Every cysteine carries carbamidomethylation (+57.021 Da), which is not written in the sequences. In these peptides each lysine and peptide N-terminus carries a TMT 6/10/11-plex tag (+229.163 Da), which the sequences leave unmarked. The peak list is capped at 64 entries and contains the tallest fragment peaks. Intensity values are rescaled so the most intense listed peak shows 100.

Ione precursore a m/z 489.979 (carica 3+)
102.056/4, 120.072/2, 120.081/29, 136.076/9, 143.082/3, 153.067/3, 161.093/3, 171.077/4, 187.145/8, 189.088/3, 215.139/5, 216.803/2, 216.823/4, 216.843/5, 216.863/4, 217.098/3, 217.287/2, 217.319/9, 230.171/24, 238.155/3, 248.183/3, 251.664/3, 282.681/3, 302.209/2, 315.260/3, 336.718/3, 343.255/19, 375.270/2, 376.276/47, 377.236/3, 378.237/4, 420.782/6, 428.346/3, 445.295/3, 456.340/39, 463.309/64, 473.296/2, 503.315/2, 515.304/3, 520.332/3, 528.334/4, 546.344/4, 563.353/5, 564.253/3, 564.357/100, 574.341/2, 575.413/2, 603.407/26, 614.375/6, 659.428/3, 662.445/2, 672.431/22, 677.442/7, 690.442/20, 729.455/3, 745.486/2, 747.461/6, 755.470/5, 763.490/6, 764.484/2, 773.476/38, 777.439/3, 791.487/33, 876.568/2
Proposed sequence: LIFSTITSK
Match confidence: 99%
PTMs: only the fixed ones; Chemical formula: C63[13C]8H120N12[15N]2O18; Share of listed intensity explained: 80%; Protein match: 26S proteasome regulatory subunit 6B (Psmc4, Q63570); Protein positions: 343-351; Order not fixed by the main ion series: none
Peak assignments: {"immonium F": 120.081, "ST-CO internal": 161.093, "ST-H2O internal": 171.077, "TI-CO internal": 187.145, "ST internal": 189.088, "TI internal": 215.139, "intact tag": 230.171, "y(3)²⁺": 282.681, "a(1)": 315.260, "b(1)": 343.255, "y(1)": 376.276, "a(2)": 428.346, "y(2)-H2O": 445.295, "b(2)": 456.340, "y(2)": 463.309, "y(3)-H2O": 546.344, "y(3)": 564.357, "a(3)": 575.413, "b(3)": 603.407, "y(4)-H2O": 659.428, "a(4)": 662.445, "b(4)-H2O": 672.431, "y(4)": 677.442, "b(4)": 690.442, "a(5)": 763.490, "b(5)-H2O": 773.476, "b(5)": 791.487}

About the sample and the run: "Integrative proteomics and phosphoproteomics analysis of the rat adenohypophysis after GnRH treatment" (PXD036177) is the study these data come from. The sample material stems from Rattus norvegicus. Experimental condition: material: adenohypophysis; multiplexed conditions: negative control and GnRH (gonadorelin) treated. Protein cleavage by trypsin. Instrument used: Q Exactive HF. Fragmentation used: HCD.